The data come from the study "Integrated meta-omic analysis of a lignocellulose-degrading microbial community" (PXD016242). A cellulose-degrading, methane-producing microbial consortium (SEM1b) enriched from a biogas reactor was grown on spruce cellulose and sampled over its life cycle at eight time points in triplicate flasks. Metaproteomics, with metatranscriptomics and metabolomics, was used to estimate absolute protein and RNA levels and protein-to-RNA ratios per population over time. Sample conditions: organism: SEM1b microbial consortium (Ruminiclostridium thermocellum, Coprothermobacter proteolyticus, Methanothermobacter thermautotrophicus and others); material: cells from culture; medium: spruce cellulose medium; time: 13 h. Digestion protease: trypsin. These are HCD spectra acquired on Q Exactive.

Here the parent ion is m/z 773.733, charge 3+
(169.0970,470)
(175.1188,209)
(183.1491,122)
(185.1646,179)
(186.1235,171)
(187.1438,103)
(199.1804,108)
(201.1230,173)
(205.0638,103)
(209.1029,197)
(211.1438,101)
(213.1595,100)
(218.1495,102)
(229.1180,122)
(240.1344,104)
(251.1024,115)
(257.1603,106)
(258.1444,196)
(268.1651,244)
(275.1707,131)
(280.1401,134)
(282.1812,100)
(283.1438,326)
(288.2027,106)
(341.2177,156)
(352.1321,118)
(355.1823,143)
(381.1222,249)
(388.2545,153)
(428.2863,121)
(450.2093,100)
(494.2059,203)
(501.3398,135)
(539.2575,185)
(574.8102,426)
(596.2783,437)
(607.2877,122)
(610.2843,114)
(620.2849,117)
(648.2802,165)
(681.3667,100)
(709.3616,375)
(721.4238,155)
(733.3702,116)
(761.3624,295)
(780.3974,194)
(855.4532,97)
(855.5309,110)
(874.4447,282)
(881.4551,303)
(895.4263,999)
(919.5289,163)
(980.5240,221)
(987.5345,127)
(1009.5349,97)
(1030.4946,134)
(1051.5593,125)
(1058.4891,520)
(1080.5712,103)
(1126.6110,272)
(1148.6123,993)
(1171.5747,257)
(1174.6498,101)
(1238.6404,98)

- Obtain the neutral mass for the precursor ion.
  Computed: 2318.177 Da. Method: (m/z − 1.00728) × 3.

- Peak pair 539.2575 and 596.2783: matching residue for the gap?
  Difference 57.0208, in line with glycine (G) (residue mass 57.0215).

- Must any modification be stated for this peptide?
  Yes (carbamidomethylation on C16).

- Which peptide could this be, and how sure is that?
  AHASTAGLADYLPAVC[Carbamidomethyl]GYLIQK (very strong)

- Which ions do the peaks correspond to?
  {"895.43": "b10", "1148.61": "y10", "1058.49": "b11", "169.10": "int. PA", "596.28": "b7", "574.81": "y10^2", "709.36": "b8", "881.46": "y7", "1171.57": "b12", "381.12": "int. C[Carbamidomethyl]GY", "268.17": "int. PAV", "980.52": "y8", "494.21": "int. C[Carbamidomethyl]GYL", "209.10": "b2", "258.14": "y2-NH3", "780.40": "b9", "539.26": "b6", "648.28": "int. PAVC[Carbamidomethyl]GY", "721.42": "y6", "388.25": "y3", "355.18": "b8^2", "501.34": "y4", "1030.49": "a11", "280.14": "b3", "275.17": "y2", "1051.56": "y9", "183.15": "int. LP-CO", "257.16": "y2-H2O", "211.14": "int. LP", "282.18": "int. LPA", "450.21": "b5-H2O", "681.37": "a8"}

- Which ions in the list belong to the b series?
  b2, b3, b6, b7, b8, b9, b10, b11 and b12.

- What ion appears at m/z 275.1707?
  m/z 275.1707 is assigned as y2, that is, the last 2 residues (QK), charge 1+.

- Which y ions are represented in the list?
  y2, y3, y4, y6, y7, y8, y9 and y10.

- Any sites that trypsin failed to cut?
  None.